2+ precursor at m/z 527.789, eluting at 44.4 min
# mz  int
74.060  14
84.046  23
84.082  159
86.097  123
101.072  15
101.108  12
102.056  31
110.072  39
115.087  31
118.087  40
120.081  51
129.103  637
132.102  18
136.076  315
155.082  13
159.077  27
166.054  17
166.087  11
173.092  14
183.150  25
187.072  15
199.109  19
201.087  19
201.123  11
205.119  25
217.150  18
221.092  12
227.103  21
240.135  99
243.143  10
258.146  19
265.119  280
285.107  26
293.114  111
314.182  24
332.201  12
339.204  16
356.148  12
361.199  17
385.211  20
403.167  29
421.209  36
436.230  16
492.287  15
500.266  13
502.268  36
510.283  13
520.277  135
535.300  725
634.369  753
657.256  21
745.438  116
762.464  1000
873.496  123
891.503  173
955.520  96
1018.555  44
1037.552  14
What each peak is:
118.087	y1 +V
535.300	y5
634.369	y6 +V
762.464	y7 +K
891.503	y8 +E
293.114	b2 +YE
421.209	b3 +K
520.277	b4 +V
314.182	y3-NH3
745.438	y7-NH3
873.496	y8-H2O
502.268	b4-H2O
265.119	a2
240.135	EK-H2O internal
258.146	EK internal
361.199	GFR internal
84.046	Imm-E-H2O
84.082	Imm-K-NH3
101.108	Imm-K
102.056	Imm-E
120.081	Imm-F
136.076	Imm-Y
Ranked matches:
#1 YEKVGFRGV, 99%
Chemical formula: C49H75N13O13
Matched intensity: 74%
Bonds covered: 5 of 8
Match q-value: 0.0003
Source protein: TBC1 domain family member 7 (TBC1D7, Q9P0N9)
Residues: 14-22
Order not fixed by the main ion series: G5-G8

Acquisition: Sample origin: Homo sapiens. Sample conditions: extract: MHC class I immunoprecipitated peptides. Prep note: protease digestion skipped. Tandem mass spectra were obtained on orbitrap.